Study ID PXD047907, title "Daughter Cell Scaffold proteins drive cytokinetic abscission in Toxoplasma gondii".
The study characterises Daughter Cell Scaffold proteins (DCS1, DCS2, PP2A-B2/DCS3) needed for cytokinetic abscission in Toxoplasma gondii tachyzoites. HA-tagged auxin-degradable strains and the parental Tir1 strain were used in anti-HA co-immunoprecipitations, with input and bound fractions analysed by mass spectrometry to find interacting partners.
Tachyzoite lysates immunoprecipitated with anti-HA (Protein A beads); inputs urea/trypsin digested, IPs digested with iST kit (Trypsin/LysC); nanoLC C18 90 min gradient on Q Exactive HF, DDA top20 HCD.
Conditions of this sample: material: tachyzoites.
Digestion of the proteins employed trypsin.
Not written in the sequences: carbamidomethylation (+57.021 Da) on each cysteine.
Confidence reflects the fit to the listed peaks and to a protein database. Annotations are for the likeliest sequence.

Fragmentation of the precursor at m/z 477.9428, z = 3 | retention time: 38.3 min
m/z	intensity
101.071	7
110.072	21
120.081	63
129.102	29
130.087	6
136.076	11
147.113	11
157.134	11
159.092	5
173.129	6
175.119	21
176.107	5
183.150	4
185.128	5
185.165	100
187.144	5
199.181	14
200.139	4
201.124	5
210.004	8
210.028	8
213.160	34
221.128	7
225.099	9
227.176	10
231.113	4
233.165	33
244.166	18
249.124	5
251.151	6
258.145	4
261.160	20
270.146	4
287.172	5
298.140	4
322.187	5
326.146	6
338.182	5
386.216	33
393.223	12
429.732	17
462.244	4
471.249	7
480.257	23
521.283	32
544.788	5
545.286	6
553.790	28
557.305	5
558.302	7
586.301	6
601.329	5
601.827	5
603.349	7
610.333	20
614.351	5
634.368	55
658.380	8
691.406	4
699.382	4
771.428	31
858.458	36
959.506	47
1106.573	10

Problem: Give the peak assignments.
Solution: y1 +R = 175.119; y2 +F = 322.187; y3 +A = 393.223; y4 +Q = 521.283; y5 +L = 634.368; y6 +H = 771.428; y6²⁺ = 386.216; y7 +S = 858.458; y7²⁺ = 429.732; y8 +T = 959.506; y8²⁺ = 480.257; y9 +F = 1106.573; y9²⁺ = 553.790; y10²⁺ +L = 610.333; b2 +VI = 213.160; y8-H2O²⁺ = 471.249; y9-H2O²⁺ = 544.788; y10-H2O²⁺ = 601.329; a2 = 185.165; internal IL-CO = 199.181; internal FT-CO = 221.128; internal SH = 225.099; internal IL = 227.176; internal FT-H2O = 231.113; internal LF-CO = 233.165; internal FT = 249.124; internal HL = 251.151; internal LF = 261.160; internal TSH = 326.146; internal SHL = 338.182; imm(Q) = 101.071; imm(H) = 110.072; imm(F) = 120.081; y9-H2O²⁺ isotope = 545.286; y10-H2O²⁺ isotope = 601.827

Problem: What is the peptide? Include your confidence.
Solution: VILFTSHLQAFR
Chance of being right: 0.99

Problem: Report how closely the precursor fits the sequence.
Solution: Expected m/z 477.9417; deviation +2.2 ppm.

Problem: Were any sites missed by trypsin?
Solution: Zero.

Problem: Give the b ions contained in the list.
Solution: b2.